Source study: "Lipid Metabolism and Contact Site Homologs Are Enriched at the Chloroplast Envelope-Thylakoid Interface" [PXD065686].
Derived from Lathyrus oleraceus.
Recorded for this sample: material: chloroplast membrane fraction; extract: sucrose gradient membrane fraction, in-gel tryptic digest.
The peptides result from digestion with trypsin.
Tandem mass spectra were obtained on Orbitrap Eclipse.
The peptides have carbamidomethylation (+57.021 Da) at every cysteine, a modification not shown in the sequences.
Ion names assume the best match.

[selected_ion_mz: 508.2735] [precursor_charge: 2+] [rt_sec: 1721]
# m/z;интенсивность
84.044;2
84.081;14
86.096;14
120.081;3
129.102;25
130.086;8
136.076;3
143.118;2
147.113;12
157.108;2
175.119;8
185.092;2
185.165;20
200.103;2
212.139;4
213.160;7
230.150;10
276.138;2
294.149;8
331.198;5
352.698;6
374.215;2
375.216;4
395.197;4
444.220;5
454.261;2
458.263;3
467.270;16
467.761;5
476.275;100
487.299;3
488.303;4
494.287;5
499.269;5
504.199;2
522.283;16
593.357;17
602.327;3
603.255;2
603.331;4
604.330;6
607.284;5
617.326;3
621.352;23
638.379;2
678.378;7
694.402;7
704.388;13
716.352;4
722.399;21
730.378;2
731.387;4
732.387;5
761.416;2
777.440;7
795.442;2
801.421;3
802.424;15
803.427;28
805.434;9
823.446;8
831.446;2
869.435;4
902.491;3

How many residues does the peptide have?
Length: 8 residues.

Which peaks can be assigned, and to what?
y1+ 147.113, y2+ 294.149, y3+ 395.197, b3+ 375.216, b4+ 522.283, b5+ 621.352, b6+ 722.399, b7+ 869.435, y1-H2O+ 129.102, y1-NH3+ 130.086, y2-CH4SO+ 230.150, y2-H2O+ 276.138, y3-CH4SO+ 331.198, y7-CH4SO+ 795.442, b5-NH3+ 604.330, b6-H2O+ 704.388, b6-H2O++ 352.698, b7-CH4SO+ 805.434, a4+ 494.287, a5+ 593.357, a6+ 694.402, parent-CH4SO++ 476.275, parent-H2O++ 499.269, immonium K-NH3 84.081, immonium F 120.081

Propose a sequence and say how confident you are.
RFAFVTM[Oxidation]K - 99%
Likely also present: LVAQDIAQR [z=2] - y1+ 175.119, b2+ 213.160, y3+ 374.215, y4+ 487.299, y5+ 602.327, y7+ 801.421